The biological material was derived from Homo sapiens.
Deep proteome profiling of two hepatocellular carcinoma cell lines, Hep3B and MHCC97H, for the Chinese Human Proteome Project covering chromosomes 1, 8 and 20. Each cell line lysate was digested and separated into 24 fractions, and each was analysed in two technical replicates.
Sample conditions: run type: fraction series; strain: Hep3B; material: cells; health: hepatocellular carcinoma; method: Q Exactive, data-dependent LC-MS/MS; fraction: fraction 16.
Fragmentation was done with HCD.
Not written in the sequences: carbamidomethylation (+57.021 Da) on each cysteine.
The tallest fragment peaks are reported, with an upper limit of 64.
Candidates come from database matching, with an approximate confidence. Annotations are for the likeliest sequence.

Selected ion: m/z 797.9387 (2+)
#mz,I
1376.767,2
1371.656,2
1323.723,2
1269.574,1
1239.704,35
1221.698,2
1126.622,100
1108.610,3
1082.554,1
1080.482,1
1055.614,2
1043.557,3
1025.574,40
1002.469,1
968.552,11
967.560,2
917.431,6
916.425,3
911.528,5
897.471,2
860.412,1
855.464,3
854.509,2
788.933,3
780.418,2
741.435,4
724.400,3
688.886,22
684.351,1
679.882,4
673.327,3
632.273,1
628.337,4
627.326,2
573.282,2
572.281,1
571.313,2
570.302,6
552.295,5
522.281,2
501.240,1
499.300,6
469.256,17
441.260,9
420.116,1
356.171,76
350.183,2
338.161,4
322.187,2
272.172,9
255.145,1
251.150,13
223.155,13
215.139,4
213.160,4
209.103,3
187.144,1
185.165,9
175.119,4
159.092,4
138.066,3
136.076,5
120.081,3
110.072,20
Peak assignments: [(110.072, "immonium H"), (120.081, "immonium F"), (175.119, "y1"), (187.144, "IT-CO internal"), (209.103, "AH internal"), (215.139, "IT internal"), (223.155, "HI-CO internal"), (251.150, "HI internal"), (255.145, "y2-NH3"), (272.172, "y2"), (322.187, "AHI internal"), (338.161, "b3-H2O"), (356.171, "b3"), (441.260, "a4"), (469.256, "b4"), (499.300, "y4"), (552.295, "b5-H2O"), (570.302, "b5"), (627.326, "b6"), (628.337, "y5"), (679.882, "y13-H2O^2"), (684.351, "b7"), (688.886, "y13^2"), (724.400, "y14^2"), (788.933, "prec-H2O^2"), (854.509, "y7"), (911.528, "y8"), (968.552, "y9"), (1025.574, "y10"), (1108.610, "y11-H2O"), (1126.622, "y11"), (1221.698, "y12-H2O"), (1239.704, "y12"), (1376.767, "y13")]
Ranking:
* FAHITGGGLLENIPR 99%
Mods: none; Molecular formula: C72H115N21O20; Theoretical neutral mass: 1593.8627 Da; Source protein: Trifunctional purine biosynthetic protein adenosine-3 (GART, P22102); Location: 678-692; Organism: Homo sapiens; Order taken from the database: N12-I13